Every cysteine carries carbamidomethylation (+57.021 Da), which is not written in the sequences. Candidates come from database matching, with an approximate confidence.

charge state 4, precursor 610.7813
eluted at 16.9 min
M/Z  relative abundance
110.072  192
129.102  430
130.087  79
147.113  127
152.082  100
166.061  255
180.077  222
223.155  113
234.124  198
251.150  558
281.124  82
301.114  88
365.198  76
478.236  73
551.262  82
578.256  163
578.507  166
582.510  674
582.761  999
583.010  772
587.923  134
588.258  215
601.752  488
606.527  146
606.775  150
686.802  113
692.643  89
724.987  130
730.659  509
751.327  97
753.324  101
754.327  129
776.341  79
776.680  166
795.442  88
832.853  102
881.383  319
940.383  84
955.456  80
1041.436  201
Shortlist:
1. IHNGEKPYECQECGKTFSQK | 0.99
Matched intensity: 74%
Backbone bonds with an ion: 11 of 19
Fragment assignments: 582.761 y19^4+ M+1, 583.010 y19^4+ M+2, 582.510 y19^4+, 251.150 b2, 730.659 y18^3+, 129.102 y1-H2O, 881.383 y14^2+, 588.258 y14^3+ M+1, 110.072 immonium H, 776.680 y19^3+ M+1, 606.775 prec-NH3^4+ M+1, 606.527 prec-NH3^4+, 587.923 y14^3+, 147.113 y1, 223.155 a2, 686.802 y11^2+, 832.853 y13^2+, 751.327 y12^2+, 692.643 y17^3+, 795.442 y7, 301.114 internal NGE, 551.262 b5, 955.456 y8, 776.341 y19^3+, 130.087 y1-NH3, 365.198 b3, 478.236 y8^2+

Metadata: Sample conditions: run type: standard. Fragmentation = HCD. These are synthetic peptides, not a digest.